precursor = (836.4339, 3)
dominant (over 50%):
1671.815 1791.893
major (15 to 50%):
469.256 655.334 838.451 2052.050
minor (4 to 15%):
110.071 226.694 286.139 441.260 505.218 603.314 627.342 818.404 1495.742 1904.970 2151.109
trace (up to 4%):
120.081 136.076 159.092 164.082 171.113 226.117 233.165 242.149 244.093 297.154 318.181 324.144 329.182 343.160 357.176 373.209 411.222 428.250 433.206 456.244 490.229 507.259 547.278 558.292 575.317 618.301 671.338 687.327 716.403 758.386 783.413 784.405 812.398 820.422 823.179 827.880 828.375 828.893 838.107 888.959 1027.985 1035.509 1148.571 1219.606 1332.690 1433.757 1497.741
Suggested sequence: LGDAVFIPAGAPHQVHNLYSC[Carbamidomethyl]IK, strong
Precursor error: +0.3 ppm; Source protein: Lysine-specific demethylase 3B (KDM3B, Q7LBC6)
Peak assignments: 110.071 is imm(H) | 120.081 is imm(F) | 136.076 is imm(Y) | 171.113 is b2 | 226.117 is int(PAG) | 244.093 is int(GDA) | 286.139 is b3 | 297.154 is int(PAGA) | 318.181 is int(AVF) | 329.182 is a4 | 343.160 is int(GDAV) | 357.176 is b4 | 428.250 is a5 | 433.206 is int(DAVF) | 456.244 is b5 | 490.229 is y4-NH3 | 507.259 is y4 | 558.292 is y9-H2O++ | 575.317 is a6 | 603.314 is b6 | 716.403 is b7 | 783.413 is y6 | 812.398 is y14++ | 1495.742 is y12 | 1791.893 is y16 | 1904.970 is y17 | 2052.050 is y18 | 2151.109 is y19

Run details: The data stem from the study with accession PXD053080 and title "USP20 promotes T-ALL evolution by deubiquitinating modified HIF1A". Origin (species): Homo sapiens. Experimental condition: material: cell lysate immunoprecipitate; genotype: USP20-Flag overexpression; treatment: anti-Flag (USP20-Flag) pull-down. The digesting enzyme was trypsin. Spectra from Orbitrap Exploris 480. Peaks come from MaxQuant's processed lists, in which most multiply charged fragments are given as 1+.